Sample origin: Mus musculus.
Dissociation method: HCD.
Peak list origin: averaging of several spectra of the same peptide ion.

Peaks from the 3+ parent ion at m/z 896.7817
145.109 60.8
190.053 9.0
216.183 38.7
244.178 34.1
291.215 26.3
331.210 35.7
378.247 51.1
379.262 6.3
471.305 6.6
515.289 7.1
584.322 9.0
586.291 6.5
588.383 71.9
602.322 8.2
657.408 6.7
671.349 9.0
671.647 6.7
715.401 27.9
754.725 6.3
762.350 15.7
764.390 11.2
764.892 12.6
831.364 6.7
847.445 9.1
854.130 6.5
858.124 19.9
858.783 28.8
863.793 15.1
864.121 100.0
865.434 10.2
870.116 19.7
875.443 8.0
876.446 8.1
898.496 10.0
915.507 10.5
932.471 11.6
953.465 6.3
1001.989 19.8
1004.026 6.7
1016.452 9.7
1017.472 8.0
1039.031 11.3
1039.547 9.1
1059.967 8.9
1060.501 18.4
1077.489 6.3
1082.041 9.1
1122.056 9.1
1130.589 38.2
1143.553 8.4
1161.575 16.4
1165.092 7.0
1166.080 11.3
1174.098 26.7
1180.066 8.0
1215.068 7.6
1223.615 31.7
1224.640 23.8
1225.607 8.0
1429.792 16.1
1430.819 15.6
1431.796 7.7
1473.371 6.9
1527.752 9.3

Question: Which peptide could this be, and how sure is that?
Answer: (+144.10)-VSPSSC(+57.02)LGQTPTSPARYS(+79.97)PISK(+144.10)
Confidence: 95%

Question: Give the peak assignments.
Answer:
p-H3PO4(3+) 864.121
y4 588.383
tag ion 145.109
y2 378.247
a1 216.183
y20-H3PO4(2+) 1130.589
b2 331.210
b1 244.178
y12-H3PO4(2+) 715.401
y21-H3PO4(2+) 1174.098
y1 291.215
y9-H2O 1224.640
b18-H3PO4(2+) 1001.989
b9 1060.501
b10 1161.575
y12-H3PO4 1429.792
b6 762.350
y12-H3PO4 iso1 1430.819
y12(2+) iso1 764.892
b8 932.471
y12(2+) 764.390
y12 1527.752
y19-H2O(2+) 1122.056
a7 847.445
y19-H3PO4(2+) 1082.041
b5-H2O 584.322
b10-H2O 1143.553
b5 602.322
b7 iso1 876.446
b7 875.443
y9-NH3 1225.607
b4 515.289
y5-H3PO4 657.408

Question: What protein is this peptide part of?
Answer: Disks large homolog 1 (Dlg1, Q811D0), residues 431 to 452.

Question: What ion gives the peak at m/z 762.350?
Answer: m/z 762.350 is labelled b6, which refers to the first 6 residues (VSPSSC), charge 1+.

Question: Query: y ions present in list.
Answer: y1, y2, y4 and y12.

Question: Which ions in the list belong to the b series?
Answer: b1, b2, b4, b5, b6, b7, b8, b9 and b10.